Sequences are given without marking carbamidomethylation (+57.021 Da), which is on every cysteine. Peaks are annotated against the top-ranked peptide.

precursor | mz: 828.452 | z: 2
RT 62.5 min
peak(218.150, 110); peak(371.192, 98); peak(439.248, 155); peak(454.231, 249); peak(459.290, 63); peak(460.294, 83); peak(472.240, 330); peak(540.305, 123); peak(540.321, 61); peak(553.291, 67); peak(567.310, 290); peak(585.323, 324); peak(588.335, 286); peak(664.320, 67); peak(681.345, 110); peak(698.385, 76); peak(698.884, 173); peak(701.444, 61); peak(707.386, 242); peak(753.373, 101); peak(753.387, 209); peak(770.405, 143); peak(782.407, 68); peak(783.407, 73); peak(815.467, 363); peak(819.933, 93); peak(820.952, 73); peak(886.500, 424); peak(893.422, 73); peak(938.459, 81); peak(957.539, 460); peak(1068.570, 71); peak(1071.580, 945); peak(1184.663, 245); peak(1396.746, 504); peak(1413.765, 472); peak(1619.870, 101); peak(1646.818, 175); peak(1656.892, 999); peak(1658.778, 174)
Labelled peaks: {"218.150": "y2", "371.192": "b3", "454.231": "b4-H2O", "459.290": "y5", "472.240": "b4", "567.310": "b5-H2O", "585.323": "b5", "588.335": "y6", "698.385": "y14-H2O^2", "707.386": "y14^2", "753.373": "b7-NH3", "770.405": "b7", "815.467": "y8", "819.933": "prec-NH3^2", "886.500": "y9", "938.459": "b9-NH3", "957.539": "y10", "1068.570": "b10", "1071.580": "y11", "1184.663": "y12", "1396.746": "y14-NH3", "1413.765": "y14"}
Likeliest peptide: IEQTLNAANLEAAVAK
Confidence in the match: very high, 99%
PTMs: none
Chemical formula: C71H122N20O25
Theoretical neutral mass: 1654.8890 Da
Protein: RagB/SusD domain protein (Fjoh_0404, A5FMX2)
Position in protein: 458-473
Observed mass: 1654.889 Da
Peptide ends: one end was not made by the enzyme
Order taken from the database: I1-E2, N9-L10, A12-V14, A15-K16

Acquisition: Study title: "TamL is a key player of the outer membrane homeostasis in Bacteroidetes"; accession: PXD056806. Sampled organism(s): Flavobacterium johnsoniae. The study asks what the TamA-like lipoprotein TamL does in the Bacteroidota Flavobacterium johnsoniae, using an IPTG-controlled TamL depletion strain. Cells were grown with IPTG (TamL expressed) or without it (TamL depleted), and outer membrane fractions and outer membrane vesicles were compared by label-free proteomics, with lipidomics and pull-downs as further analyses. Experimental condition: medium: CYE medium. Proteolytic enzyme: trypsin. Measurements were performed with timsTOF Pro as the instrument.